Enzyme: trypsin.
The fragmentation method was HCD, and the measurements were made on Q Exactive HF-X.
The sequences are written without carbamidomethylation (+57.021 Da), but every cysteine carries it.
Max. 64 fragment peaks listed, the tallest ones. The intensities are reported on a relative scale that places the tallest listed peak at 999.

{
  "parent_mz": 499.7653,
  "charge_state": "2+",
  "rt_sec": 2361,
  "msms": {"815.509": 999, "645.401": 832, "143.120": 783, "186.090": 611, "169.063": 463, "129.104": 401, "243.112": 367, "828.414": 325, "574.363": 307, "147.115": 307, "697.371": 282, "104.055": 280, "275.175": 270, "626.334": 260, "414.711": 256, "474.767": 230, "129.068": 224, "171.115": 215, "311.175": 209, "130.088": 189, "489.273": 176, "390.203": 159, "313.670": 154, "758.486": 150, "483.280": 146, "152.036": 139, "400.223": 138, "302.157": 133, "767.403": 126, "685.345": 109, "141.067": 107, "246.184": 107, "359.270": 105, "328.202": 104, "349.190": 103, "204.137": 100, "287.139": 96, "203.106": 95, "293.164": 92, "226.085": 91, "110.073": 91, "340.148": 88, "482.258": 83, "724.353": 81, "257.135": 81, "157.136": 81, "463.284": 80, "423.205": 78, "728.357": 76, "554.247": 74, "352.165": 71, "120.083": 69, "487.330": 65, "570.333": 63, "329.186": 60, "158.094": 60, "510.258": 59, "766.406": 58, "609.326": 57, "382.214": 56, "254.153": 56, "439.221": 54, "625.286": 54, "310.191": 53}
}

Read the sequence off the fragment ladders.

For precursor m/z 499.7653 and charge 2+: neutral mass 997.516 Da.

y ladder, read from the C-terminal end, beginning with water plus a proton (19.018):
y1 147.115: +128.097 = K
y2 204.137: +57.022 = G
y3 275.175: +71.038 = A
y4 390.203: +115.028 = D
y5 489.273: +99.070 = V
y6 626.334: +137.061 = H
y7 697.371: +71.037 = A
y8 828.414: +131.043 = M
Delta (MH+ - last y): 170.11 = a gap that may be A + V, or G + L/I (this step gives no order)

From a start of one proton (1.007), the b ions read from the N-terminal end:
b2 171.115: +170.108 = a gap that may be A + V, or G + L/I (this step gives no order)
b3 302.157: +131.042 = M
b5 510.258: +208.101 = a gap that may be A + H (this step gives no order)
b6 609.326: +99.068 = V
b7 724.353: +115.027 = D
MH+ less water exceeds the last b ion by 256.16, corresponding to a gap that may be K + Q (this step gives no order)

Result: [gap 170.108]MAHVDAGK, incomplete where a mass is shown.

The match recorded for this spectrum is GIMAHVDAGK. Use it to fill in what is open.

170.108 Da is GI, whose residues add up to 170.106.
The peptide's calculated mass is 997.502 Da.

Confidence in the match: confident, 99%
Peak identities: 104.055 Imm-M, 110.073 Imm-H, 129.104 y1-H2O, 130.088 y1-NH3, 143.120 a2, 147.115 y1, 171.115 b2, 204.137 y2, 275.175 y3, 302.157 b3, 313.670 y6++, 340.148 int(MAH), 349.190 y7++, 352.165 int(HVD), 390.203 y4, 414.711 y8++, 423.205 int(AHVD), 439.221 int(MAHV), 482.258 a5, 489.273 y5, 510.258 b5, 609.326 b6, 626.334 y6, 697.371 y7, 724.353 b7, 828.414 y8